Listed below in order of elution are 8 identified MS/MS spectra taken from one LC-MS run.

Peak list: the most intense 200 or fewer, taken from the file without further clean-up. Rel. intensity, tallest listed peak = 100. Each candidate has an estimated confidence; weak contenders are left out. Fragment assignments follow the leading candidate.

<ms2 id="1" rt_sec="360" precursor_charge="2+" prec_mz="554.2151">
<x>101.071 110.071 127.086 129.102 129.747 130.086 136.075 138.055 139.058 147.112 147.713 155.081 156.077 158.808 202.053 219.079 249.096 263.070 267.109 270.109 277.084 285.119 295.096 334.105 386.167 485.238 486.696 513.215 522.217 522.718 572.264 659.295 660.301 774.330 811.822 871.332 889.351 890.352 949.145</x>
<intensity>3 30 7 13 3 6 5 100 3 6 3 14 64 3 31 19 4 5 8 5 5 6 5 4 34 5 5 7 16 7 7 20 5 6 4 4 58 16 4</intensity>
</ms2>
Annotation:
y1: 156.077
y2: 285.119
y3: 386.167
y4: 485.238
y5: 572.264
y6: 659.295
y7: 774.330
y8: 889.351
b2: 219.079
b3: 334.105
y2-H2O: 267.109
y8-H2O: 871.332
b2-CH4SO: 155.081
b3-CH4SO: 270.109
precursor-CH4SO^2: 522.217
internal-M[+15.9949]D: 263.070
imm. H: 110.071
precursor-CH4SO^2 iso1: 522.718
y6 iso1: 660.301
y8 iso1: 890.352
Proposed peptide: AM[+15.9949]DDSSVTEH - very high

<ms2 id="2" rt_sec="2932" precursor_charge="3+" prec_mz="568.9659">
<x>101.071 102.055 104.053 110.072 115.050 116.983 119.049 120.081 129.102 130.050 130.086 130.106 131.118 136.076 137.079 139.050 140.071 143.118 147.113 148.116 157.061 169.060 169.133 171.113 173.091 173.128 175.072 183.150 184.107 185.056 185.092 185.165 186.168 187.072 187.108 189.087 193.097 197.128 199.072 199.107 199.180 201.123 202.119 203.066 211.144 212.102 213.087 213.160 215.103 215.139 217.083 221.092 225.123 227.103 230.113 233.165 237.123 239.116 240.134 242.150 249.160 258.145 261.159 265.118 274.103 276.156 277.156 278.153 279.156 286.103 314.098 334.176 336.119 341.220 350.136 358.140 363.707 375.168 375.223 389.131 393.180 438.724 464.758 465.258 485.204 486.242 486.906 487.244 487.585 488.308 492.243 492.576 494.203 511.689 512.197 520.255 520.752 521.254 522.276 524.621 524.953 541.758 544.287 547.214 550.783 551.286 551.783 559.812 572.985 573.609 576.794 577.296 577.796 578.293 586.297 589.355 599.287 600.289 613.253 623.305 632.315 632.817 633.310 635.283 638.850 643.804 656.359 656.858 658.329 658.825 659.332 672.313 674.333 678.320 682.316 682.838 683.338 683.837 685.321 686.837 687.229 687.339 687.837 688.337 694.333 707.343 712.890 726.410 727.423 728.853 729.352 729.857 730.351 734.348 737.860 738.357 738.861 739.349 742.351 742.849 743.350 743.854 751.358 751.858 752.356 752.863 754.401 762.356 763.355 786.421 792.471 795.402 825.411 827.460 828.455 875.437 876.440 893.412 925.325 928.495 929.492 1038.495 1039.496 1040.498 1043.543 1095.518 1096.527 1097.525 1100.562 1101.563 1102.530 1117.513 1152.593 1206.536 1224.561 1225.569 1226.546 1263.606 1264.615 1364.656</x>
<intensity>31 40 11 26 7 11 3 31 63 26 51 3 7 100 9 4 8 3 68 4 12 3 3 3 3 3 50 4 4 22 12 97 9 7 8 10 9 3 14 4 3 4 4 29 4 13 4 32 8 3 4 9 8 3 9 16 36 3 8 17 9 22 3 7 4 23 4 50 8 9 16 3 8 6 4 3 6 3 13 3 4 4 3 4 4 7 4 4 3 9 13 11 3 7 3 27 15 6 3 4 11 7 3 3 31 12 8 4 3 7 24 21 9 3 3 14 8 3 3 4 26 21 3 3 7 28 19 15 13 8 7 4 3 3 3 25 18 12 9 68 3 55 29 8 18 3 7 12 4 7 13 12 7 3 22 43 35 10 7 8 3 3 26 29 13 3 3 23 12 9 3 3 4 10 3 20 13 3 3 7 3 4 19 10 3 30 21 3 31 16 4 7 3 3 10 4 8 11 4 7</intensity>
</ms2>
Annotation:
y1: 147.113
y2: 276.156
y3: 375.223
y4: 488.308
y5: 589.355
y6: 726.410
y6^2: 363.707
y7: 827.460
y8^2: 464.758
y9: 1043.543
y9^2: 522.276
y10: 1100.562
y10^2: 550.783
y11: 1263.606
y11^2: 632.315
y12: 1364.656
y12^2: 682.838
b2: 213.160
b3: 341.220
y1-H2O: 129.102
y1-NH3: 130.086
y2-H2O: 258.145
y11-H2O^2: 623.305
y12-NH3^2: 674.333
y13-H2O^2: 737.860
y13-NH3^2: 738.357
a2: 185.165
internal-GDT: 274.103
internal-YGD: 336.119
imm. Q: 101.071
imm. E: 102.055
imm. H: 110.072
imm. Y: 136.076
y1-H2O iso1: 130.106
imm. Y iso1: 137.079
y1 iso1: 148.116
a2 iso1: 186.168
y8^2 iso1: 465.258
y10^2 iso1: 551.286
y10^2 iso2: 551.783
y11^2 iso1: 632.817
y12^2 iso1: 683.338
y12^2 iso2: 683.837
y13-NH3^2 iso1: 738.861
y10 iso1: 1101.563
y11 iso1: 1264.615
Proposed peptide: VLQTYGDTTHTLVEK - very high
Likely interfering peptide: DSEGYIYARGAQDMK (3+, m/z 568.60): b2 203.066, y2 278.153, b4 389.131, y3 393.180, y8 876.440, y9 1039.496

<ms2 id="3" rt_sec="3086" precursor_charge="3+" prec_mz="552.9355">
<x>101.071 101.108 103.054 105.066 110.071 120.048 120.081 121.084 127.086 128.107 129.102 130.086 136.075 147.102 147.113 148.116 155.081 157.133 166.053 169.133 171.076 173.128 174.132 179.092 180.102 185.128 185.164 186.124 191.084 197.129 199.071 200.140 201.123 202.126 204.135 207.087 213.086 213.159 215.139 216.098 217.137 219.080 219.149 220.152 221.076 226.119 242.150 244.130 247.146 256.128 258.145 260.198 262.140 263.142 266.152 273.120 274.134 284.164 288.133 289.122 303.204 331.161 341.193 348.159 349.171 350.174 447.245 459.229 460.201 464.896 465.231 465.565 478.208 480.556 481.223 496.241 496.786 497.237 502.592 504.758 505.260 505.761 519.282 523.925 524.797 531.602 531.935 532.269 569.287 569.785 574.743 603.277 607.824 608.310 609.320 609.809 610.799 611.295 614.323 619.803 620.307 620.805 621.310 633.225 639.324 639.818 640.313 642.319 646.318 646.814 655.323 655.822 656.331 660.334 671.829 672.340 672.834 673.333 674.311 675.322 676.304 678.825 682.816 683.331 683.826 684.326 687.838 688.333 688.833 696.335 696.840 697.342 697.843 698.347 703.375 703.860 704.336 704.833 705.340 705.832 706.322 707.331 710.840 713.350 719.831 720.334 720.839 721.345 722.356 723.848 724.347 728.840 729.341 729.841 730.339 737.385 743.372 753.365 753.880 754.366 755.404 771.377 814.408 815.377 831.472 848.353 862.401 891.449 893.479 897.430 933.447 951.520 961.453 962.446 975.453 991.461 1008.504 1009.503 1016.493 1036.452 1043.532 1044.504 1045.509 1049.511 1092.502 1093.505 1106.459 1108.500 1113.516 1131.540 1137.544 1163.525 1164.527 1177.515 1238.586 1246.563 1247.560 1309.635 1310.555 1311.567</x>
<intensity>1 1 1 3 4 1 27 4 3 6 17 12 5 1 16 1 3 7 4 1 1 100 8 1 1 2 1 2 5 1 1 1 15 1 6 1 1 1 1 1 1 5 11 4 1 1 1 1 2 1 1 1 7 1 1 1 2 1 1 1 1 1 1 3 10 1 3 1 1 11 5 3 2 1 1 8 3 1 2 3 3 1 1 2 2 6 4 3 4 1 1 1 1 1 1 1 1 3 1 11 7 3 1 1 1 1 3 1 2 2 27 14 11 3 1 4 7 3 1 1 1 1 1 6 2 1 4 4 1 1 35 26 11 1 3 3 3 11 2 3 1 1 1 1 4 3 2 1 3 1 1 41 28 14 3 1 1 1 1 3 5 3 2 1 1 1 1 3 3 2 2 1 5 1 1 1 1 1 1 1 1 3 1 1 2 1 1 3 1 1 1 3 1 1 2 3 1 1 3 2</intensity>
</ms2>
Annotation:
y1: 147.113
y2: 262.140
y3: 349.171
y4: 496.241
y6: 737.385
y7: 893.479
y7^2: 447.245
y8: 1008.504
y8^2: 504.758
y9: 1137.544
y10^2: 619.803
y11: 1309.635
y11^2: 655.323
y12^2: 728.840
y13^3: 523.925
b2: 201.123
b3: 348.159
y1-H2O: 129.102
y1-NH3: 130.086
y2-H2O: 244.130
y3-H2O: 331.161
y10-H2O^2: 610.799
y10-NH3^2: 611.295
y11-H2O^2: 646.318
y11-NH3^2: 646.814
y12-CH4SO^2: 696.840
y12-H2O^2: 719.831
a2: 173.128
precursor-CH4SO^3: 531.602
internal-M[+15.9949]A-CO: 191.084
internal-M[+15.9949]A: 219.080
internal-QL: 242.150
imm. Q: 101.071
imm. K: 101.108
imm. F: 120.081
imm. F iso1: 121.084
y1 iso1: 148.116
a2 iso1: 174.132
b2 iso1: 202.126
y2 iso1: 263.142
y3 iso1: 350.174
y8^2 iso1: 505.260
y8^2 iso2: 505.761
precursor-CH4SO^3 iso1: 531.935
precursor-CH4SO^3 iso2: 532.269
y10^2 iso1: 620.307
y10^2 iso2: 620.805
y10^2 iso3: 621.310
y11^2 iso1: 655.822
y12-CH4SO^2 iso1: 697.342
y12-CH4SO^2 iso2: 697.843
y12-CH4SO^2 iso3: 698.347
y12-H2O^2 iso1: 720.334
y12-H2O^2 iso2: 720.839
y12-H2O^2 iso3: 721.345
y12^2 iso1: 729.341
y12^2 iso2: 729.841
y12^2 iso3: 730.339
y8 iso1: 1009.503
Proposed peptide: SIM[+15.9949]ATEDRQLFSDK - very high

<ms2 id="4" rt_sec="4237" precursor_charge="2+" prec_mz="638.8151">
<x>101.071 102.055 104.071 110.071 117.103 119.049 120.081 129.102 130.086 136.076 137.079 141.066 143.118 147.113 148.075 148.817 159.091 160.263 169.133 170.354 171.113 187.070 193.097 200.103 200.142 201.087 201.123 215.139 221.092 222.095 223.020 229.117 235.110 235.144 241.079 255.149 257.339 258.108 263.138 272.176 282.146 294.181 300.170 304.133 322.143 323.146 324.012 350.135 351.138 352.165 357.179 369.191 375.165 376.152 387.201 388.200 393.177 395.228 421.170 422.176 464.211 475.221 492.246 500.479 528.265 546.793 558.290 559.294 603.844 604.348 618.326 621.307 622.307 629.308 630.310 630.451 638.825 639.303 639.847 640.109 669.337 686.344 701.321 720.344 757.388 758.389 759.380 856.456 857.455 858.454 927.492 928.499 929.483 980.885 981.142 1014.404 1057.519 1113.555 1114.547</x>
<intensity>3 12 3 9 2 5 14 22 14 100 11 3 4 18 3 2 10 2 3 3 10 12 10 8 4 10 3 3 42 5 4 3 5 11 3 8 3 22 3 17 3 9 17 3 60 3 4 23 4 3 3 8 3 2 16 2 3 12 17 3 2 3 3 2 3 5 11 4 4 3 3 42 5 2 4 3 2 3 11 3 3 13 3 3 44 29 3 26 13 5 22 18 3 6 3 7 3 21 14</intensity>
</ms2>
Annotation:
y1: 147.113
y2: 294.181
y3: 395.228
y4: 558.290
y5: 686.344
y6: 757.388
y7: 856.456
y8: 927.492
y10: 1113.555
b2: 221.092
b3: 350.135
b4: 421.170
y1-H2O: 129.102
y1-NH3: 130.086
b7-H2O: 701.321
a2: 193.097
a3: 322.143
a4: 393.177
internal-AV-CO: 143.118
internal-AV: 171.113
internal-GE: 187.070
internal-AQ: 200.103
internal-EA: 201.087
internal-GEA: 258.108
internal-GEAV: 357.179
internal-AQYT: 464.211
imm. Q: 101.071
imm. E: 102.055
imm. F: 120.081
imm. Y: 136.076
imm. Y iso1: 137.079
b2 iso1: 222.095
a3 iso1: 323.146
b3 iso1: 351.138
b4 iso1: 422.176
y4 iso1: 559.294
y6 iso1: 758.389
y7 iso1: 857.455
y7 iso2: 858.454
y8 iso1: 928.499
Proposed peptide: YGEAVAQYTFK - very high

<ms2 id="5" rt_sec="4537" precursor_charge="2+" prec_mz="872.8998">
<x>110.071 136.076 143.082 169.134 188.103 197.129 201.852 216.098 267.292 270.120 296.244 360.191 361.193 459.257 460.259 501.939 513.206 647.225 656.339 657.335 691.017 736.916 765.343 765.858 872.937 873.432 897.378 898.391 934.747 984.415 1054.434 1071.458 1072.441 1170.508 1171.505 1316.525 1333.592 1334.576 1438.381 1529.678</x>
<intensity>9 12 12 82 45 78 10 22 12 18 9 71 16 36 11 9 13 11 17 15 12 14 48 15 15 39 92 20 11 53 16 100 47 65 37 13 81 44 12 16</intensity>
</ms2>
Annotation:
y2: 270.120
y4: 513.206
y7: 897.378
y8: 984.415
y9: 1071.458
y10: 1170.508
y11: 1333.592
y13: 1529.678
y13^2: 765.343
b2: 216.098
y9-NH3: 1054.434
b6-H2O: 656.339
b6-NH3: 657.335
a2: 188.103
internal-PV-CO: 169.134
internal-PV: 197.129
internal-PVY: 360.191
internal-PVYV: 459.257
imm. H: 110.071
imm. Y: 136.076
internal-PVY iso1: 361.193
internal-PVYV iso1: 460.259
y10 iso1: 1171.505
Proposed peptide: NTPVYVSSPTWENHN - very high

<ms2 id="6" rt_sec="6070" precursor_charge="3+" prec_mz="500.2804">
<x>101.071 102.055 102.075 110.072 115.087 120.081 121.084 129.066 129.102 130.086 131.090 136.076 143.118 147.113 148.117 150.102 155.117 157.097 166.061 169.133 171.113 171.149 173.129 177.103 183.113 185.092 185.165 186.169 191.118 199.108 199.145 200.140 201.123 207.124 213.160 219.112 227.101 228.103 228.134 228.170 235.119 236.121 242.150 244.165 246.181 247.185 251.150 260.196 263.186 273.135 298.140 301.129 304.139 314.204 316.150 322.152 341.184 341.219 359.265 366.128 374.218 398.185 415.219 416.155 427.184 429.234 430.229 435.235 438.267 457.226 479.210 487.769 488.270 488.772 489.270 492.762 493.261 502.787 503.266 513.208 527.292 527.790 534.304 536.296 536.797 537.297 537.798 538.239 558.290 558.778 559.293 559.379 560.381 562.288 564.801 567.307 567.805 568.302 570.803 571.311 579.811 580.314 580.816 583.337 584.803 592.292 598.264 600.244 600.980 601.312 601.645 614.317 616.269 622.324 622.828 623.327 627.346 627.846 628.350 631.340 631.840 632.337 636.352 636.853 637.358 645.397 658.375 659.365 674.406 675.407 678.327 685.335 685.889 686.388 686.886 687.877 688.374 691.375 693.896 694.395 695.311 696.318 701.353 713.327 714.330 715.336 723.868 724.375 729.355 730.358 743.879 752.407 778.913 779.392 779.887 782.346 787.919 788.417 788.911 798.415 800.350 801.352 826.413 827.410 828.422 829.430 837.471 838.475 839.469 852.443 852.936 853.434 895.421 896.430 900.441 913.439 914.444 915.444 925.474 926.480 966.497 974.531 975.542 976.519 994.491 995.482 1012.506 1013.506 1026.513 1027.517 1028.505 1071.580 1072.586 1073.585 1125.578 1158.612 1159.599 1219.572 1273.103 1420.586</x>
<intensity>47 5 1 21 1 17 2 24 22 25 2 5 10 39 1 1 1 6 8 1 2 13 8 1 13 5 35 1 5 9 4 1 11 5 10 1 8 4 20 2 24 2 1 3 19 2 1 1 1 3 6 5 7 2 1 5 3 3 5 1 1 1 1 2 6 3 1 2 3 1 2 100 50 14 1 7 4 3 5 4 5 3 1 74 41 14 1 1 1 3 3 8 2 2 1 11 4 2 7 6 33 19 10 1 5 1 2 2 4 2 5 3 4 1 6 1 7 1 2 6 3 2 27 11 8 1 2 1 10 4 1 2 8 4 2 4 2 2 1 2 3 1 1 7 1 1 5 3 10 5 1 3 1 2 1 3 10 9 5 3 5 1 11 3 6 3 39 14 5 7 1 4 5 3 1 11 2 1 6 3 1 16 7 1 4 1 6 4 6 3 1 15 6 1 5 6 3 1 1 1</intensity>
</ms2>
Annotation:
y1: 147.113
y2: 246.181
y3: 359.265
y5: 559.379
y6: 674.406
y7: 837.471
y8: 974.531
y8^2: 487.769
y9: 1071.580
y9^2: 536.296
y10: 1158.612
y10^2: 579.811
y11^2: 636.352
y12^2: 685.889
b2: 129.066
b3: 228.134
b4: 341.219
y1-H2O: 129.102
y1-NH3: 130.086
y2-H2O: 228.170
y9-H2O^2: 527.292
y10-H2O^2: 570.803
y11-H2O^2: 627.346
a2: 101.071
a3: 200.140
internal-AV-CO: 143.118
internal-SP-CO: 157.097
internal-AV: 171.113
internal-IS-CO: 173.129
internal-IS-H2O: 183.113
internal-SP: 185.092
internal-VI-CO: 185.165
internal-IS: 201.123
internal-PH-CO: 207.124
internal-VI: 213.160
internal-PH: 235.119
internal-HY-CO: 273.135
internal-DSL-H2O: 298.140
internal-HY: 301.129
internal-SPH-H2O: 304.139
internal-DSL: 316.150
internal-SPH: 322.152
internal-YDS: 366.128
internal-PHY: 398.185
internal-HYD: 416.155
internal-DSLL: 429.234
internal-ISPH: 435.235
internal-YDSL: 479.210
internal-PHYD: 513.208
internal-PHYDS: 600.244
internal-PHYDSL: 713.327
imm. H: 110.072
imm. Y: 136.076
a2 iso1: 102.075
y1-NH3 iso1: 131.090
y1 iso1: 148.117
internal-VI-CO iso1: 186.169
internal-PH iso1: 236.121
y2 iso1: 247.185
y8^2 iso1: 488.270
y8^2 iso2: 488.772
y8^2 iso3: 489.270
y9-H2O^2 iso1: 527.790
y9^2 iso1: 536.797
y9^2 iso2: 537.297
y9^2 iso3: 537.798
y5 iso1: 560.381
y10^2 iso1: 580.314
y10^2 iso2: 580.816
y11-H2O^2 iso1: 627.846
y11-H2O^2 iso2: 628.350
y11^2 iso1: 636.853
y11^2 iso2: 637.358
y6 iso1: 675.407
y12^2 iso1: 686.388
y12^2 iso2: 686.886
internal-PHYDSL iso1: 714.330
internal-PHYDSL iso2: 715.336
y7 iso1: 838.475
y8 iso1: 975.542
y9 iso1: 1072.586
y9 iso2: 1073.585
Proposed peptide: GAVISPHYDSLLVK - very high

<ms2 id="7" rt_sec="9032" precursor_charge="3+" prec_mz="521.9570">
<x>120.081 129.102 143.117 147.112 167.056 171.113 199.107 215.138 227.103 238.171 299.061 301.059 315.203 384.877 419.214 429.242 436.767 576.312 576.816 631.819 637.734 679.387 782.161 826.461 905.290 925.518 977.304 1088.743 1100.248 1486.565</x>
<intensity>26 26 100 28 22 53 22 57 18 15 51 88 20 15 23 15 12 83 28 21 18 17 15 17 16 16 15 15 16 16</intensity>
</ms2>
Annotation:
y1: 147.112
y3: 315.203
y4: 429.242
y6: 679.387
y7: 826.461
y8: 925.518
y10^2: 576.312
b2: 171.113
y1-H2O: 129.102
y11-H2O^2: 631.819
a2: 143.117
internal-EP-CO: 199.107
internal-EP: 227.103
imm. F: 120.081
y10^2 iso1: 576.816
Proposed peptide: GLLEPEVFHLNPAK - very high

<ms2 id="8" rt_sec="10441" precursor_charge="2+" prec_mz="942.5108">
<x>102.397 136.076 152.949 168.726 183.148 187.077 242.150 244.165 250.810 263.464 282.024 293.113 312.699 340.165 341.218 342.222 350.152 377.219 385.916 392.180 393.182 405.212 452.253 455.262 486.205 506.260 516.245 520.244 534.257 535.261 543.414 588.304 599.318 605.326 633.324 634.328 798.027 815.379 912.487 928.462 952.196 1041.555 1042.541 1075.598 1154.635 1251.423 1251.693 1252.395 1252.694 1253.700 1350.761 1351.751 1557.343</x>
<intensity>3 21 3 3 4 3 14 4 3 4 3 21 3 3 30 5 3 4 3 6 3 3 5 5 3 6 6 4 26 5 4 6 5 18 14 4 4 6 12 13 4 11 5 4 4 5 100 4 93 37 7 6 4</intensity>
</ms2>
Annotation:
y2: 244.165
y3: 341.218
y4: 455.262
y6: 599.318
y8: 815.379
y9: 928.462
y10: 1041.555
y11: 1154.635
y12: 1251.693
y13: 1350.761
b3: 242.150
b4: 405.212
b5: 534.257
b6: 633.324
b5-H2O: 516.245
a4: 377.219
a5: 506.260
a6: 605.326
internal-YE: 293.113
internal-YEV: 392.180
imm. Y: 136.076
y3 iso1: 342.222
internal-YEV iso1: 393.182
b5 iso1: 535.261
b6 iso1: 634.328
y12 iso1: 1252.694
y12 iso2: 1253.700
Proposed peptide: AGIYEVPIIITDSGNPPK - very high

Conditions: Source organism: Homo sapiens. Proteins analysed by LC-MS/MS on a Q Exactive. Experimental condition: method: Q Exactive, LC-MS/MS. Fragmentation was carried out by HCD.